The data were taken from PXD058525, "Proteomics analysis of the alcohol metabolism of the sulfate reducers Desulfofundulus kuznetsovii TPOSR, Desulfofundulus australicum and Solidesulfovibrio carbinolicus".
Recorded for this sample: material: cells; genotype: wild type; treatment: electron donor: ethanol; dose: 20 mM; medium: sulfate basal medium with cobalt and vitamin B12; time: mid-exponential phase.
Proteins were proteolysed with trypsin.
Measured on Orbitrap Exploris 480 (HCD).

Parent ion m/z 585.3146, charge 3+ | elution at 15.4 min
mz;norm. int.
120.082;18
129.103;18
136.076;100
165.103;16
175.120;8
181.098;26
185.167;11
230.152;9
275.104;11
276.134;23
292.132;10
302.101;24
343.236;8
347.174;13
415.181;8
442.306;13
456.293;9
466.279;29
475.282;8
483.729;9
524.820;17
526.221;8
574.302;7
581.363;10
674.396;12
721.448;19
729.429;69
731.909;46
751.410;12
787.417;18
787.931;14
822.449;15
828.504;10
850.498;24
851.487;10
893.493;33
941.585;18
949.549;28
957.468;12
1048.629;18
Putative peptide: YQDGEIVVEHPALRK
Certainty: 99%
PTMs: none
Molecular formula: C78H124N22O24
Theoretical neutral mass: 1752.9159 Da
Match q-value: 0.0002
From protein: DUF342 domain-containing protein (C3Y92_01780, A0A4P6HLU3)
Measured neutral mass: 1752.922 Da
Order not fixed by the main ion series: Y1-Q2, G4-E5, H10-K15
Annotation: y6 721.45, y7 850.50, y8 949.55, y8^2 475.28, y9 1048.63, y9^2 524.82, y10^2 581.36, y12^2 674.40, y13^2 731.91, b2 292.13, y1-18 129.10, y8-18^2 466.28, y14-17^2 787.42, b2-17 275.10, int. DGE 302.10, int. DGEI 415.18, Y immonium 136.08
Probably co-isolated: FQAAGVEPPPR (2+), giving y1 175.12, b2 276.13, b3 347.17, b6 574.30, y7 751.41, y8 822.45, y9 893.49